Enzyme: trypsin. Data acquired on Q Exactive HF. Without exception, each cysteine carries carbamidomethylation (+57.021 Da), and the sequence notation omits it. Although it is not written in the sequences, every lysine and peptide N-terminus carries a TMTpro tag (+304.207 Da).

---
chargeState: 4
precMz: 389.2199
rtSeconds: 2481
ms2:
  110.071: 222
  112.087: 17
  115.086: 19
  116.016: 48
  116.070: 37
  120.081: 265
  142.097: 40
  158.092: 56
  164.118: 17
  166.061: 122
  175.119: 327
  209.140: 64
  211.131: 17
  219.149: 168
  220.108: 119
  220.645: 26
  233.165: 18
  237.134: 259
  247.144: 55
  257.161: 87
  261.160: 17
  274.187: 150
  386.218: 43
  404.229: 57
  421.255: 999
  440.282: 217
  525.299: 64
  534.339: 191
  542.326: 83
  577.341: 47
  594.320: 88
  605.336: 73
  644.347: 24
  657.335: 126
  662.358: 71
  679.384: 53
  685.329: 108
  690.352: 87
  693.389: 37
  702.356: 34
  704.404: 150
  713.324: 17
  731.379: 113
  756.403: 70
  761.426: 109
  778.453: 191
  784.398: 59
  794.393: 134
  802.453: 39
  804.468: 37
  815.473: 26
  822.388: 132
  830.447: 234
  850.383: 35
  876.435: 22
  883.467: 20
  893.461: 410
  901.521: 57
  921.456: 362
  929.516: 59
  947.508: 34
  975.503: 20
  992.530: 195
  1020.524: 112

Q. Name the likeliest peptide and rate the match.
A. VHYGCVIFVR
Est. probability: 99%
Competing matches: -

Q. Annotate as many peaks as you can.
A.
110.071  imm(H)
112.087  imm(R-NH3)
120.081  imm(F)
158.092  y(1)-NH3
175.119  y(1)
211.131  y(3)²⁺
219.149  int FV-CO
233.165  int IF-CO
247.144  int FV
257.161  y(2)-NH3
261.160  int IF
274.187  y(2)
404.229  y(3)-NH3
421.255  y(3)
534.339  y(4)
704.404  b(3)
761.426  b(4)
893.461  a(5)
921.456  b(5)
992.530  a(6)
1020.524  b(6)

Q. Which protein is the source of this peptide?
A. Vesicular glutamate transporter 1 (Slc17a7, Q62634), residues 167 to 176 (not unique: other genes encoding it, 1).

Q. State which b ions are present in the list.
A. b3, b4, b5 and b6.

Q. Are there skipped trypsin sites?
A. None.